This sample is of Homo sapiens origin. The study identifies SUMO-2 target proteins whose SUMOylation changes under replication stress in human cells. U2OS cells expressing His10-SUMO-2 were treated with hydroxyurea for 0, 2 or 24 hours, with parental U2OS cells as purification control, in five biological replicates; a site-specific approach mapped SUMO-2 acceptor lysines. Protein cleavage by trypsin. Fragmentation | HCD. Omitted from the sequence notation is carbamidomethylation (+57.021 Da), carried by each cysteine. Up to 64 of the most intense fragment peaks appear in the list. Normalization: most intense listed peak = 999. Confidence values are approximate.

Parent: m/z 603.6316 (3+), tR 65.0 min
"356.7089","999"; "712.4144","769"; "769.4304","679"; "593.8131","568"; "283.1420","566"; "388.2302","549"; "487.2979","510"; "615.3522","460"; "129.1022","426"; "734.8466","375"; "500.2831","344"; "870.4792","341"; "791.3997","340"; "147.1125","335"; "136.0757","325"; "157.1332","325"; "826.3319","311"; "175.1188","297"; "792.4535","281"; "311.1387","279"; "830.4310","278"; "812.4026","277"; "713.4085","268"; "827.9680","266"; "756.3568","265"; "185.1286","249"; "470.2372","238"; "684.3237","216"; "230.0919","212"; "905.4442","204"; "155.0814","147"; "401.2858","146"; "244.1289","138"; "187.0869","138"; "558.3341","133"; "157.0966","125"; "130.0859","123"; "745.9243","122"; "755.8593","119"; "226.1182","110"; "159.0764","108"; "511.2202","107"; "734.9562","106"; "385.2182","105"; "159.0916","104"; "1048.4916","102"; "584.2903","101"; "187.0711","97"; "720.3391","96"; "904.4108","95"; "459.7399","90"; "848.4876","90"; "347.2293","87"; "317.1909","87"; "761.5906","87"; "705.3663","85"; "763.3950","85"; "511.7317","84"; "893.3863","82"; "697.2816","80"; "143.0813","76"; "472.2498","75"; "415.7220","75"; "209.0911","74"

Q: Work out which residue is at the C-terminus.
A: Arginine, i.e. R.

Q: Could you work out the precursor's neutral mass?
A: 1807.873 Da [(m/z − 1.00728) × 3].

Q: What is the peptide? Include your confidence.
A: FYEAGEELTGPGAVAAAR [very high]

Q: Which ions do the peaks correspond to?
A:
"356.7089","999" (y8^2); "712.4144","769" (y8); "769.4304","679" (y9); "593.8131","568" (unassigned); "283.1420","566" (a2); "388.2302","549" (y4); "487.2979","510" (y5); "615.3522","460" (y7); "129.1022","426" (unassigned); "734.8466","375" (unassigned); "500.2831","344" (unassigned); "870.4792","341" (y10); "791.3997","340" (unassigned); "147.1125","335" (unassigned); "136.0757","325" (imm(Y)); "157.1332","325" (unassigned); "826.3319","311" (b7); "175.1188","297" (y1); "792.4535","281" (unassigned); "311.1387","279" (b2); "830.4310","278" (unassigned); "812.4026","277" (unassigned); "713.4085","268" (unassigned); "827.9680","266" (unassigned); "756.3568","265" (unassigned); "185.1286","249" (unassigned); "470.2372","238" (unassigned); "684.3237","216" (unassigned); "230.0919","212" (unassigned); "905.4442","204" (unassigned); "155.0814","147" (internal GP); "401.2858","146" (unassigned); "244.1289","138" (unassigned); "187.0869","138" (unassigned); "558.3341","133" (y6); "157.0966","125" (unassigned); "130.0859","123" (unassigned); "745.9243","122" (unassigned); "755.8593","119" (unassigned); "226.1182","110" (internal PGA); "159.0764","108" (internal TG); "511.2202","107" (b4); "734.9562","106" (unassigned); "385.2182","105" (y9^2); "159.0916","104" (unassigned); "1048.4916","102" (unassigned); "584.2903","101" (unassigned); "187.0711","97" (internal GE); "720.3391","96" (unassigned); "904.4108","95" (unassigned); "459.7399","90" (unassigned); "848.4876","90" (unassigned); "347.2293","87" (unassigned); "317.1909","87" (y3); "761.5906","87" (unassigned); "705.3663","85" (unassigned); "763.3950","85" (unassigned); "511.7317","84" (unassigned); "893.3863","82" (unassigned); "697.2816","80" (b6); "143.0813","76" (internal AA); "472.2498","75" (unassigned); "415.7220","75" (unassigned); "209.0911","74" (unassigned)

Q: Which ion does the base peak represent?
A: m/z 356.7089 = y8^2; the last 8 residues (PGAVAAAR), charge 2+.

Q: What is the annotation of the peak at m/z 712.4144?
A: Assignment for m/z 712.4144: y8, i.e. the last 8 residues (PGAVAAAR), charge 1+.

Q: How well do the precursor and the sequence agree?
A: Compared with the calculated m/z (603.6320), the error amounts to -0.6 ppm.